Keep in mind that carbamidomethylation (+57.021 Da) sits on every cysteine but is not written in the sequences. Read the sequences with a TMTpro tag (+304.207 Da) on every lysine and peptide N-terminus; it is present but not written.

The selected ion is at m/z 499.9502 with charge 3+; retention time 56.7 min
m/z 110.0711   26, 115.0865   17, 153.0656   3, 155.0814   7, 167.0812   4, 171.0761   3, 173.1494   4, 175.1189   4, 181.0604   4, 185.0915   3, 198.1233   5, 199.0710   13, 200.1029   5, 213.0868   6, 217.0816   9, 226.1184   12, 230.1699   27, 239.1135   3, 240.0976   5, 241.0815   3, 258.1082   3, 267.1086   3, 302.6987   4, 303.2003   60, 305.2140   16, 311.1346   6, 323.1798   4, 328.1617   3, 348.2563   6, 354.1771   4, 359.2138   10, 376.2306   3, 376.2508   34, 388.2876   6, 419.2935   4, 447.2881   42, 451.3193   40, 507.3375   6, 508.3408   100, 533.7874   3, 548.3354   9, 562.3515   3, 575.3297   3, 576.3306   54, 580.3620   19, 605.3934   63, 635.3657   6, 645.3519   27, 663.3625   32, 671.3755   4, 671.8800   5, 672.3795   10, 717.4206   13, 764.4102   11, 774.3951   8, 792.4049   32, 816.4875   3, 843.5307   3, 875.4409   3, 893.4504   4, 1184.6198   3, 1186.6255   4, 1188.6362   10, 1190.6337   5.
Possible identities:
  AAESETPGK (prob. 0.99)
Modifications: only the fixed ones
Formula: C52[13C]14H110N12[15N]4O22
Precursor mass error: -2.9 ppm
Bonds covered: 8 of 8
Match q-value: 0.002
Source protein: Ribosomal L1 domain-containing protein 1 (RSL1D1, O76021)
Species: Homo sapiens
Precursor neutral mass: 1496.829 Da
Residues whose order the peaks leave open: none
What each peak is: int(PG) = 155.0814, int(ES-H2O) = 199.0710, int(ES) = 217.0816, y3^2 = 303.2003, tag ion = 305.2140, a1 = 348.2563, b1 = 376.2508, a2 = 419.2935, b2 = 447.2881, y1 = 451.3193, y2 = 508.3408, a3 = 548.3354, b3 = 576.3306, y3 = 605.3934, a4 = 635.3657, b4-H2O = 645.3519, b4 = 663.3625, a5 = 764.4102, b5-H2O = 774.3951, b5 = 792.4049, b6-H2O = 875.4409, b6 = 893.4504

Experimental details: In terms of species, the sample is from Homo sapiens. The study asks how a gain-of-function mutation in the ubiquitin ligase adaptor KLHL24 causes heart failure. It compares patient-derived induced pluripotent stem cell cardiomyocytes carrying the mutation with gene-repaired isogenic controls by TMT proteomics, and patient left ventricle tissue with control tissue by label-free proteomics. Digestion enzyme: trypsin. The peptide ions were fragmented by HCD; the mass spectrometer was Orbitrap Exploris 480.